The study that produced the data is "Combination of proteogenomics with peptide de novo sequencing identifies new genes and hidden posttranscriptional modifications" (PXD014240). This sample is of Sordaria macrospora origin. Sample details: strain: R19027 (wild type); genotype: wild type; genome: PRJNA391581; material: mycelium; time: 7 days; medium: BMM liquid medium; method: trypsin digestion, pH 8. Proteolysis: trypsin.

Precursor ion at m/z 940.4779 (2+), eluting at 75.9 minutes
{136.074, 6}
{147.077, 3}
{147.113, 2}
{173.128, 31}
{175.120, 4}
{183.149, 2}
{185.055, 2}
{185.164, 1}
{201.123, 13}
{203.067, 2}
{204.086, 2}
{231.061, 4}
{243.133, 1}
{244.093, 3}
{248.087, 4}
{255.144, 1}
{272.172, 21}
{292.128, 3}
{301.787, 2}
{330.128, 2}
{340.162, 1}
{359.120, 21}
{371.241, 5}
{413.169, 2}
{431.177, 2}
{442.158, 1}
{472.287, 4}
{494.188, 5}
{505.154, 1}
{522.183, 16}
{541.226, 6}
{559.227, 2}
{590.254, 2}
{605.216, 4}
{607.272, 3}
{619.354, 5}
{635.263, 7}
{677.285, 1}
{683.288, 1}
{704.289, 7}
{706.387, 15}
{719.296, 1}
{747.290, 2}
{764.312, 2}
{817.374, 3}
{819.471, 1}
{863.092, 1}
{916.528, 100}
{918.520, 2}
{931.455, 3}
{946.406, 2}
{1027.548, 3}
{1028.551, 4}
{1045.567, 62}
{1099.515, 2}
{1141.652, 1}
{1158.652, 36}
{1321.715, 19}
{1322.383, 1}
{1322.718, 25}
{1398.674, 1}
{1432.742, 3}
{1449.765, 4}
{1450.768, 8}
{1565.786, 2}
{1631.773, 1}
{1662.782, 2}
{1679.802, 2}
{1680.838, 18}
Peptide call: TVN[Deamidated]DQYIEPISFTVPR
Match confidence: 0.80
Close rivals: TVNDQ[Deamidated]YIEPISFTVPR (0.15)
Protein: Coronin (SMACR_02227, A0A8S8ZN49)
Position in protein: 341-356
Species: Sordaria macrospora
Ion assignments under the best match:
136.074 → imm(Y)
173.128 → a2
175.120 → y1
201.123 → b2
203.067 → internal-N[Deamidated]D-CO
231.061 → internal-N[Deamidated]D
243.133 → internal-IE
244.093 → internal-DQ
255.144 → y2-NH3
272.172 → y2
292.128 → internal-QY
330.128 → internal-VN[Deamidated]D
359.120 → internal-N[Deamidated]DQ
371.241 → y3
413.169 → b4-H2O
431.177 → b4
472.287 → y4
522.183 → internal-N[Deamidated]DQY
541.226 → b5-H2O
619.354 → y5
704.289 → b6-H2O
706.387 → y6
817.374 → b7-H2O
819.471 → y7
916.528 → y8
946.406 → b8-H2O
1027.548 → y9-H2O
1028.551 → y9-H2O isotope
1045.567 → y9
1158.652 → y10
1321.715 → y11
1322.718 → y11 isotope
1432.742 → y12-NH3
1449.765 → y12